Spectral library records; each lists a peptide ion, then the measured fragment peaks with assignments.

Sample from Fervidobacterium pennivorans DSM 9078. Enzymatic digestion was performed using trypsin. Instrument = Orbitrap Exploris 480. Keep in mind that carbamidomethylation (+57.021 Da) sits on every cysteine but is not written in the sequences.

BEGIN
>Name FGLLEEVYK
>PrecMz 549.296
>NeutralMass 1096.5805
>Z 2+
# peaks
120.081(999) <imm(F)>
129.102(95) <y1-H2O+>
130.065(125)
132.081(87)
136.076(153) <imm(Y)>
143.118(46)
147.113(87) <y1+>
159.092(395)
170.060(230)
175.119(116)
177.102(111) <a2+>
199.180(56)
205.097(206) <b2+>
226.545(103)
234.128(172)
243.134(49)
244.112(47)
261.138(75)
289.134(320)
306.160(329)
310.176(157) <y2+>
317.129(89)
318.182(87) <b3+>
334.154(109)
356.191(65)
372.175(70) <internal LEE>
373.220(799)
403.213(54)
409.244(67) <y3+>
452.197(47)
471.234(54)
488.246(98)
538.287(76) <y4+>
601.330(160)
667.327(191) <y5+>
764.394(556)
780.414(248) <y6+>
893.497(91) <y7+>
911.461(281)
950.518(231) <y8+>
END
Probability: 99%

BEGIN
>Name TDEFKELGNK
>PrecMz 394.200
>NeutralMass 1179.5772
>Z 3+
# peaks
120.081(214) <imm(F)>
129.066(89)
129.102(999) <y1-H2O+>
130.086(132) <y1-NH3+>
136.076(135)
147.113(169) <y1+>
171.076(160)
175.119(133)
189.087(147) <a2+>
198.111(88)
199.072(64) <b2-H2O+>
212.108(137)
217.082(235) <b2+>
226.118(89)
226.561(142)
231.112(87)
245.077(134)
254.653(176)
268.651(101)
276.171(64)
283.140(77)
288.202(145)
311.195(77)
318.178(128) <y3+>
382.706(55)
417.243(72)
418.237(133) <y7++>
423.209(83) <b7-H2O++>
431.259(114) <y4+>
473.753(104) <y8-H2O++>
513.316(196)
531.286(73)
532.272(256)
536.296(127)
540.273(104) <y9++>
560.305(150) <y5+>
645.355(67)
673.422(59)
688.397(123) <y6+>
835.470(70) <y7+>
END
Probability: 99%